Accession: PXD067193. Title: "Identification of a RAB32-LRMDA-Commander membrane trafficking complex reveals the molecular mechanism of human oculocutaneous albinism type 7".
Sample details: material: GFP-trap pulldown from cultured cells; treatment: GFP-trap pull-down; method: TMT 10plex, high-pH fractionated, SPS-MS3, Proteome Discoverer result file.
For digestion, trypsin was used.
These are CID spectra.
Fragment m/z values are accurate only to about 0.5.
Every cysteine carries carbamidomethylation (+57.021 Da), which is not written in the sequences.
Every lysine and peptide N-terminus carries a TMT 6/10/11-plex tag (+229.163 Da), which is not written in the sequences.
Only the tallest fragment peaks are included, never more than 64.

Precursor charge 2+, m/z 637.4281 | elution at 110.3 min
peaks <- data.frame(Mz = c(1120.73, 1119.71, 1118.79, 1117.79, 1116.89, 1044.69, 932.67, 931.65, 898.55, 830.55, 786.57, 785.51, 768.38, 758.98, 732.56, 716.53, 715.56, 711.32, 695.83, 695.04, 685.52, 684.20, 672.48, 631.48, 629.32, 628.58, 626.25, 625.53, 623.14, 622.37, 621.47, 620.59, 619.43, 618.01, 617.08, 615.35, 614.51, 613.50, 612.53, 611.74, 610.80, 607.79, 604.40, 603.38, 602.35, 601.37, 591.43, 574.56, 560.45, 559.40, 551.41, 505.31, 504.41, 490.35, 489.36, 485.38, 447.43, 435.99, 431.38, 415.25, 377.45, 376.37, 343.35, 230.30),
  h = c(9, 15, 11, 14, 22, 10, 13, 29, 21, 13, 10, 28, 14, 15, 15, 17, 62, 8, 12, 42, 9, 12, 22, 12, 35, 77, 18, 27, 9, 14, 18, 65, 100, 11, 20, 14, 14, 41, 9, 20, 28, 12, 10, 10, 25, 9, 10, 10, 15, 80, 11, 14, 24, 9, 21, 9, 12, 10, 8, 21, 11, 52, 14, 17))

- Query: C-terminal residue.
  The residue is lysine (K).

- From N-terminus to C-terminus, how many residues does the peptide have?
  7 residues.

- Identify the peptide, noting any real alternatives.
  LTDLLIK 95%

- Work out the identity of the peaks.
  b3	559.40
precursor-H2O²⁺	628.58
y4	715.56
y1	376.37
precursor-NH3²⁺	629.32
y6	931.65
b5	785.51
y3	602.35
b4	672.48
b6	898.55
y2	489.36
y4 isotope	716.53
b3 isotope	560.45
b1	343.35
y6 isotope	932.67
y5	830.55
y1 isotope	377.45
b5 isotope	786.57
y3 isotope	603.38

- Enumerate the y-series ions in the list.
  y1, y2, y3, y4, y5 and y6.